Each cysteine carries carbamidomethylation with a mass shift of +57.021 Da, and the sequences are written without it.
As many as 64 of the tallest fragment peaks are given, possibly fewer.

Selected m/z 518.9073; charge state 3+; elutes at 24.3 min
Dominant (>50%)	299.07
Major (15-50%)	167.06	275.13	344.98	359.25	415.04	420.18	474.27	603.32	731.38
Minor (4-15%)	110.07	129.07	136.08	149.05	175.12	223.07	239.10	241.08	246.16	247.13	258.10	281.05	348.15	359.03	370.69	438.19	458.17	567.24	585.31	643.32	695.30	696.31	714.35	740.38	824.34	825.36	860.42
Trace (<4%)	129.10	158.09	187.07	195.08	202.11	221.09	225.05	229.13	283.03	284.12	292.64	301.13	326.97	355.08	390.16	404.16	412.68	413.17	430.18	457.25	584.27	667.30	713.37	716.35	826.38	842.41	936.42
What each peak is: 110.07: H immonium, 136.08: Y immonium, 158.09: y1-NH3+, 175.12: y1+, 229.13: y2-NH3+, 246.16: y2+, 247.13: a2+, 275.13: b2+, 284.12: b4++, 301.13: int HY, 348.15: b5++, 359.25: y3+, 404.16: b6-NH3++, 412.68: b6++, 420.18: b3-H2O+, 430.18: int HYE, 438.19: b3+, 457.25: y4-NH3+, 474.27: y4+, 567.24: b4+, 585.31: y5-H2O+, 603.32: y5+, 667.30: a5+, 695.30: b5+, 713.37: y6-H2O+, 714.35: y6-NH3+, 731.38: y6+, 824.34: b6+, 842.41: y7-H2O+, 860.42: y7+
ID: HHYEQQ(+0.98)QEDLAR
Estimated probability: 0.99
Theoretical neutral mass: 1553.6859 Da; Mass error: +9.1 ppm; Matched intensity: 48%; Precursor neutral mass: 1553.700 Da; Stretches of unproven order: none

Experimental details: Taxon: Homo sapiens. Protease for the digest: trypsin. Fragmentation used: HCD.